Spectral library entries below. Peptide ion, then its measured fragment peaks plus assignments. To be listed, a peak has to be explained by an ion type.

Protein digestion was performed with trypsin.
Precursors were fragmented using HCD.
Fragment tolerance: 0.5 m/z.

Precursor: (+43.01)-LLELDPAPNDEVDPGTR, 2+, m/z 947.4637
mz 253.12 intensity 43 (b2-17)
mz 259.03 intensity 227 (y2-17)
mz 270.13 intensity 131 (b2)
mz 399.12 intensity 108 (b3)
mz 430.13 intensity 999 (y4)
mz 550.14 intensity 90 (y10^2)
mz 706.17 intensity 120 (b6-18)
mz 773.38 intensity 62 (y7)
mz 1099.43 intensity 172 (y10)
mz 1100.44 intensity 134 (y10 M+1)
mz 1170.38 intensity 54 (y11)
mz 1267.51 intensity 306 (y12)
mz 1268.45 intensity 95 (y12 M+1)
mz 1365.50 intensity 47 (y13-17)
Est. probability: 0.85